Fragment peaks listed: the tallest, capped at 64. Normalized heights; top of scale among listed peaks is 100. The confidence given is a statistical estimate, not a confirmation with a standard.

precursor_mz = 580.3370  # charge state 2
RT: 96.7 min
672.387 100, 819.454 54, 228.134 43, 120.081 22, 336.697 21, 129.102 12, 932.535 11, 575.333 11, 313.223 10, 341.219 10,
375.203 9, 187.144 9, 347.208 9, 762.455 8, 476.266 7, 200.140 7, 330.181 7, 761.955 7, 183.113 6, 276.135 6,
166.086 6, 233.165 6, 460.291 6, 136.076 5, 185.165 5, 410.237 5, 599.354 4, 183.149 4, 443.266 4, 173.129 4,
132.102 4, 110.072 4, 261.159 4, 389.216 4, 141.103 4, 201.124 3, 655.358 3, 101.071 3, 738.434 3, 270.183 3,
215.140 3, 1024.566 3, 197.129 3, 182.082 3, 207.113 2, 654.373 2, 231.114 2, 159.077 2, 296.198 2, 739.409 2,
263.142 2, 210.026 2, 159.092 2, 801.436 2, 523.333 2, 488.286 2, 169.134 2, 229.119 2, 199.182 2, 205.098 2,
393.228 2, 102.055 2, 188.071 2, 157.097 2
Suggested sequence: AGVIFPVGRML
Match confidence: 0.65
Could also be: AGVIFPVGRLM (0.35)
Interpreted peaks, assuming the first:
y1+	132.102
y2+	263.142
y4+	476.266
y5+	575.333
y6+	672.387
y6++	336.697
y7+	819.454
y8+	932.535
b3+	228.134
b4+	341.219
b5+	488.286
y6-NH3+	655.358
a2+	101.071
a3+	200.140
a4+	313.223
a5+	460.291
int. GV-CO	129.102
int. GV	157.097
int. PV-CO	169.134
int. PV	197.129
int. IF-CO	233.165
int. IF	261.159
int. GVI	270.183
Imm-F	120.081

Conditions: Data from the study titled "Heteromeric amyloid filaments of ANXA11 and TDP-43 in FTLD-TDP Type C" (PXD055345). The biological material was derived from Homo sapiens. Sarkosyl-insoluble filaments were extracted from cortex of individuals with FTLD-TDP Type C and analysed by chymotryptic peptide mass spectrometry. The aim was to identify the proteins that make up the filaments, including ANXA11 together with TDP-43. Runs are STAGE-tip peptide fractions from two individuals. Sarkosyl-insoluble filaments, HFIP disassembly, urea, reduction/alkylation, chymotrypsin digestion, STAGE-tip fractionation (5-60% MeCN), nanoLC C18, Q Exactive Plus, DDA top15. Experimental condition: material: prefrontal cortex, sarkosyl-insoluble filament extract; clinical group: FTLD-TDP type C; extract: sarkosyl-insoluble, chymotrypsin digest; fraction: 3. Digestion of the proteins employed chymotrypsin. The spectra come from Q Exactive Plus, and fragmentation was by HCD.